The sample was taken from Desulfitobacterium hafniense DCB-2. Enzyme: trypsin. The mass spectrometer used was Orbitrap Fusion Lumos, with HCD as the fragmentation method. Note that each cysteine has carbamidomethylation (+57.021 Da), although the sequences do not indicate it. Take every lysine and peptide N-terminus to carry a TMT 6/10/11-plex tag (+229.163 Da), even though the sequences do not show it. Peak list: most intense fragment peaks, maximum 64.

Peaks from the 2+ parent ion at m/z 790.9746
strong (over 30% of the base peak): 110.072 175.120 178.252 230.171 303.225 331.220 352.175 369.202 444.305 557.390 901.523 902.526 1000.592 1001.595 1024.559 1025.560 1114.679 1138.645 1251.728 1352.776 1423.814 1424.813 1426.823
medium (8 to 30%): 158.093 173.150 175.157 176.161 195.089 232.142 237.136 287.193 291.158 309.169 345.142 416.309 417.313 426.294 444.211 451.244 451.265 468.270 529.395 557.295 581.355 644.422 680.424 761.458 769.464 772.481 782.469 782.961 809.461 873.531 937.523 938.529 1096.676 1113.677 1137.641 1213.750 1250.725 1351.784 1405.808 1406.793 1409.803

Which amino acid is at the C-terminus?
Residue: arginine (R).

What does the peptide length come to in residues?
12 residues.

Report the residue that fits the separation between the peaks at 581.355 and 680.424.
The distance between the peaks is 99.069, which fits the residue mass of valine (V), 99.068.

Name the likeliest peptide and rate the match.
TLLSQEVIVHGR
Estimated confidence: 0.99
Close rivals: none close

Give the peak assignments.
110.072,immonium H
158.093,y1-17
175.120,y1
195.089,internal HG
230.171,whole tag
232.142,y2
237.136,internal VH
303.225,a1
331.220,b1
345.142,internal SQE
352.175,y3-17
369.202,y3
416.309,a2
426.294,b2-18
444.211,internal SQEV
444.305,b2
451.244,y4-17
468.270,y4
529.395,a3
557.390,b3
581.355,y5
644.422,b4
680.424,y6
772.481,b5
809.461,y7
873.531,a6
901.523,b6
937.523,y8
1000.592,b7
1024.559,y9
1113.677,b8
1137.641,y10
1250.725,y11